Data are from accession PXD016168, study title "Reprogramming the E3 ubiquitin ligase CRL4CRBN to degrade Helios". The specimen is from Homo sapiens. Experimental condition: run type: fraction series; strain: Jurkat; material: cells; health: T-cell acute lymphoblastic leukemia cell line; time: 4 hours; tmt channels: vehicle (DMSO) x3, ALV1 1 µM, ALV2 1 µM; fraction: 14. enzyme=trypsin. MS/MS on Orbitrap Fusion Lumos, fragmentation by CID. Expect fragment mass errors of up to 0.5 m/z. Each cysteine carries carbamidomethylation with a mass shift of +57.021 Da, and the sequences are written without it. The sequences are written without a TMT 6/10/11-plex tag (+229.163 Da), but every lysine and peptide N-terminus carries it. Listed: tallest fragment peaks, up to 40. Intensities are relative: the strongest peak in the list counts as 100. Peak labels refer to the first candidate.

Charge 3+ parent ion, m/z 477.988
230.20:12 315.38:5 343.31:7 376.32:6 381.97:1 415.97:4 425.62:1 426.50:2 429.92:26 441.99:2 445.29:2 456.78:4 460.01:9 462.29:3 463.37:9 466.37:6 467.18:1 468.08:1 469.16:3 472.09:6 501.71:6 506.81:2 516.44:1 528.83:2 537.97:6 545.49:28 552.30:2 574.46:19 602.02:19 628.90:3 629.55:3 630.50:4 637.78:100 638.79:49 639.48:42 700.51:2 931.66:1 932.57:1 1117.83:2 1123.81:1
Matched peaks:
ion	m/z
y1 +K	376.32
y3 +PT	574.46
y4 +K	931.66
y4++	466.37
y5++ +A	501.71
y6++ +S	545.49
b1 +I	343.31
b4++ +SAK	429.92
y2-H2O++	230.20
a1	315.38
prec-H2O+++	472.09
First choice: ISAKPTK
Probability correct: 0.65
Alternative assignments: IGTKTPK [0.30]
Precursor neutral mass: 1430.942 Da